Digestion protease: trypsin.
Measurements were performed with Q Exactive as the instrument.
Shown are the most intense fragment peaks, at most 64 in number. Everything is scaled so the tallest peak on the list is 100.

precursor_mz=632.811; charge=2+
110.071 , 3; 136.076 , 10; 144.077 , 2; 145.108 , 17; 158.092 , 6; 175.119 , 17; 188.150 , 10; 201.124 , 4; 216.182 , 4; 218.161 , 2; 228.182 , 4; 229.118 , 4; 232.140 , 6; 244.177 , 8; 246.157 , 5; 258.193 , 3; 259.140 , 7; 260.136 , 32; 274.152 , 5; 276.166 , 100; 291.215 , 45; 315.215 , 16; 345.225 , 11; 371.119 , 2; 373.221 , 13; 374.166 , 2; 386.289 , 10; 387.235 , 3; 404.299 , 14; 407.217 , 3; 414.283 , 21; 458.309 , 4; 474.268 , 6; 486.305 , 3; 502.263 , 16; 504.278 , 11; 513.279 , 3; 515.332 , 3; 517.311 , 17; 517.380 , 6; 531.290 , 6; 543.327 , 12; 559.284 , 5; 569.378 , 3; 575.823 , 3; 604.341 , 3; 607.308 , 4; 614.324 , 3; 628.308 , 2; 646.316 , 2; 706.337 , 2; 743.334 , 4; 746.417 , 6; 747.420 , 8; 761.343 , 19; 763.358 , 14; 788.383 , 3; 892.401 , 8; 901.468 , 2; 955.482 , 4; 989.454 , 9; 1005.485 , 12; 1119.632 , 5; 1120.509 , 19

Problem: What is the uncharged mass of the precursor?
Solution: Applying (m/z − 1.00728) × 2 yields 1263.607 Da.

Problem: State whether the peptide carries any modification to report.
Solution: Yes, the peptide carries an iTRAQ 4-plex tag on the N-terminus.

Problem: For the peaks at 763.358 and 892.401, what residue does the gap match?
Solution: The spacing comes out at 129.043. That corresponds to glutamate (E), residue mass 129.043.

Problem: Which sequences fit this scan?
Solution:
* [+144.1021]-DLEGSDIDTR (near certain, 99%)

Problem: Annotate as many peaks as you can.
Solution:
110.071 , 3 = ?; 136.076 , 10 = ?; 144.077 , 2 = ?; 145.108 , 17 = intact tag; 158.092 , 6 = y1-NH3; 175.119 , 17 = y1; 188.150 , 10 = ?; 201.124 , 4 = DI-CO internal; 216.182 , 4 = ?; 218.161 , 2 = ?; 228.182 , 4 = ?; 229.118 , 4 = DI internal; 232.140 , 6 = a1; 244.177 , 8 = ?; 246.157 , 5 = ?; 258.193 , 3 = ?; 259.140 , 7 = y2-NH3; 260.136 , 32 = b1; 274.152 , 5 = ?; 276.166 , 100 = y2; 291.215 , 45 = ?; 315.215 , 16 = ?; 345.225 , 11 = a2; 371.119 , 2 = ?; 373.221 , 13 = b2; 374.166 , 2 = y3-NH3; 386.289 , 10 = ?; 387.235 , 3 = ?; 404.299 , 14 = ?; 407.217 , 3 = ?; 414.283 , 21 = ?; 458.309 , 4 = ?; 474.268 , 6 = a3; 486.305 , 3 = ?; 502.263 , 16 = b3; 504.278 , 11 = y4; 513.279 , 3 = ?; 515.332 , 3 = ?; 517.311 , 17 = ?; 517.380 , 6 = ?; 531.290 , 6 = a4; 543.327 , 12 = ?; 559.284 , 5 = b4; 569.378 , 3 = ?; 575.823 , 3 = ?; 604.341 , 3 = ?; 607.308 , 4 = ?; 614.324 , 3 = ?; 628.308 , 2 = b5-H2O; 646.316 , 2 = b5; 706.337 , 2 = y6; 743.334 , 4 = b6-H2O; 746.417 , 6 = ?; 747.420 , 8 = ?; 761.343 , 19 = b6; 763.358 , 14 = y7; 788.383 , 3 = ?; 892.401 , 8 = y8; 901.468 , 2 = ?; 955.482 , 4 = ?; 989.454 , 9 = b8; 1005.485 , 12 = y9; 1119.632 , 5 = ?; 1120.509 , 19 = ?

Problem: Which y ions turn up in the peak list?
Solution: y1, y2, y4, y6, y7, y8 and y9.

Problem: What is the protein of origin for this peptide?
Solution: Exportin-2 (Cse1l, Q9ERK4), residues 373 to 382.

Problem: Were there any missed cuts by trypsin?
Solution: None present.

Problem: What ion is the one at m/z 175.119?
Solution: The annotation at m/z 175.119 is y1, which stands for the last residue (R), charge 1+.